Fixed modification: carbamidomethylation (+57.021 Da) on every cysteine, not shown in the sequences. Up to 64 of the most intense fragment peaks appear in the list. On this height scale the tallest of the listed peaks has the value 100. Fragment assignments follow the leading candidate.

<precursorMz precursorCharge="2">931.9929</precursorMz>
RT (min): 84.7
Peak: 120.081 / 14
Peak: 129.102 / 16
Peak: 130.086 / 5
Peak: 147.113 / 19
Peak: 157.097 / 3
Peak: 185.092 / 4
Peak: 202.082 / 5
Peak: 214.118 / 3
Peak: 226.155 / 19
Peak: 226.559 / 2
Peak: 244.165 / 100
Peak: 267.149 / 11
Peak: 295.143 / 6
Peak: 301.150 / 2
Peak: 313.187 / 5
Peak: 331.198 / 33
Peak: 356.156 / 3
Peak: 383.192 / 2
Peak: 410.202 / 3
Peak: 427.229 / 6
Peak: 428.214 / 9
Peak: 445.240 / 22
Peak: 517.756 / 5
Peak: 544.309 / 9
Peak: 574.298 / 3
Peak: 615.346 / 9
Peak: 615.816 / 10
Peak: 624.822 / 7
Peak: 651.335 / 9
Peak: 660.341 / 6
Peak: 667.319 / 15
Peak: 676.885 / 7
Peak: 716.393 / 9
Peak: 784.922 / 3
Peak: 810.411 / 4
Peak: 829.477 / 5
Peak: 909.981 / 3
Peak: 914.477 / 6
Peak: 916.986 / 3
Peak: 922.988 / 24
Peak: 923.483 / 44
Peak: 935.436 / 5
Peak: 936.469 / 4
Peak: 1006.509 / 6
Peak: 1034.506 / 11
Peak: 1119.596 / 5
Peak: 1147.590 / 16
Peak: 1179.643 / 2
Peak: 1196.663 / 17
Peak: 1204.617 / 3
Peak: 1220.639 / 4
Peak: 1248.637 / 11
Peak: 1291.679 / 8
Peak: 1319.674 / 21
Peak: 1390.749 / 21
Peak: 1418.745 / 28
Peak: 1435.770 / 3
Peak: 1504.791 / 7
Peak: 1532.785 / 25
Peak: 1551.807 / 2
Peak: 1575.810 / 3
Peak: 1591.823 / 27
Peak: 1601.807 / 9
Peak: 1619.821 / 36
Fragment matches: 244.165: y2, 923.483: p-17^2, 1619.821: b15, 331.198: y3, 1418.745: b13, 1591.823: a15, 1532.785: b14, 922.988: p-18^2, 445.240: y4, 1319.674: b12, 1390.749: a13, 147.113: y1, 226.155: y2-18, 1196.663: y12, 1147.590: b10, 129.102: y1-18, 667.319: b5, 120.081: immonium F, 1248.637: b11, 267.149: a2, 1034.506: b9, 615.816: b11-18^2, 1601.807: b15-18, 544.309: y5, 651.335: b12-18^2, 615.346: y6, 716.393: y7, 428.214: y4-17, 1291.679: a12, 676.885: y13^2, 624.822: b11^2, 1504.791: a14, 295.143: b2, 660.341: b12^2, 427.229: y4-18, 1006.509: a9, 1119.596: a10, 130.086: y1-17, 202.082: internal NS, 935.436: b8, 829.477: y8, 313.187: y3-18, 517.756: b9^2, 1220.639: a11, 810.411: b15^2, 185.092: internal SP, 574.298: b10^2, 157.097: internal SP-28, 784.922: y15^2, 214.118: internal NV, 1551.807: y15-17, 301.150: internal VNS, 1179.643: y12-17
Assignment: FFSERPGNVLTAVNSPK
Reliability: high, 99%
Formula: C84H131N23O25
Calculated monoisotopic mass: 1861.9686 Da
Precursor mass error: +1.4 ppm
Intensity explained: 95%
Bond coverage: 12 of 16
Protein: Serine-pyruvate aminotransferase/archaeal aspartate aminotransferase (Ferpe_0342, H9UAE0)
Organism: Fervidobacterium pennivorans
Neutral mass: 1861.971 Da
Cleavage: one end was not made by the enzyme
Order not fixed by the main ion series: S3-E4, P6-N8

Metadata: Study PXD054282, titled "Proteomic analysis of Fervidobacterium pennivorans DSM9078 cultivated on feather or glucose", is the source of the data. The sample derives from Fervidobacterium pennivorans DSM 9078. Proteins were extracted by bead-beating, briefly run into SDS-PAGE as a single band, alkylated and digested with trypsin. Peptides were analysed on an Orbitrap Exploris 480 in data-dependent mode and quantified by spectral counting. Sample conditions: strain: DSM 9078; genome: CP003260. Peptides were produced with trypsin as the protease. Measured on Orbitrap Exploris 480.